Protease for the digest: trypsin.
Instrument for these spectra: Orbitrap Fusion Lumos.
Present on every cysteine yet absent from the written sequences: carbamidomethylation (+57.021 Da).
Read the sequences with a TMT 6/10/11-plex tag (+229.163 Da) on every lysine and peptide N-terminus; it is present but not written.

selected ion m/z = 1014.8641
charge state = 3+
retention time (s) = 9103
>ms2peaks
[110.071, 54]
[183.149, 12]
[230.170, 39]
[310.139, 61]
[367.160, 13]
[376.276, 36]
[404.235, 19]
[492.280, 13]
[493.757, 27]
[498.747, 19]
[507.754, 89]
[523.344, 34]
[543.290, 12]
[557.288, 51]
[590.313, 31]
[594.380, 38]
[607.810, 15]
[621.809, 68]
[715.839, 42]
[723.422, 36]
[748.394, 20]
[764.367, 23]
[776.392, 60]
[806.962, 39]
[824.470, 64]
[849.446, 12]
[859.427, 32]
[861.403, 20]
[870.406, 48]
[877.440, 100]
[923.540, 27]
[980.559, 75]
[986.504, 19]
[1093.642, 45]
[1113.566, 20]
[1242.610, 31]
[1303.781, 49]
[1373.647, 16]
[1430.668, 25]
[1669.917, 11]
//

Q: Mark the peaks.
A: 376.276 (y1) | 523.344 (y2) | 594.380 (y3) | 723.422 (y4) | 824.470 (y5) | 923.540 (y6) | 980.559 (y7) | 1093.642 (y8) | 1303.781 (y10) | 806.962 (y13 2+) | 404.235 (b2) | 590.313 (b3) | 776.392 (b4) | 877.440 (b5) | 507.754 (b6 2+) | 1113.566 (b7) | 557.288 (b7 2+) | 1242.610 (b8) | 621.809 (b8 2+) | 1373.647 (b9) | 1430.668 (b10) | 715.839 (b10 2+) | 764.367 (b11 2+) | 870.406 (b13 2+) | 859.427 (b5-H2O) | 498.747 (b6-H2O 2+) | 861.403 (b13-H2O 2+) | 748.394 (a4) | 849.446 (a5) | 310.139 (internal-PPD) | 367.160 (internal-GPPD) | 110.071 (Imm-H) | 230.170 (cleaved tag)

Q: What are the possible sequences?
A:
1) SSWWTHVEMGPPDPILGVTEAFK (confidence 0.99)

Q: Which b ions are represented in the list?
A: b2, b3, b4, b5, b6, b7, b8, b9, b10, b11 and b13.

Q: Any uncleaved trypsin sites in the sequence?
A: There are none.

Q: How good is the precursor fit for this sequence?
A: Computed m/z 1014.8648, giving -0.7 ppm error.

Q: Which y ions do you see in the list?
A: y1, y2, y3, y4, y5, y6, y7, y8, y10 and y13.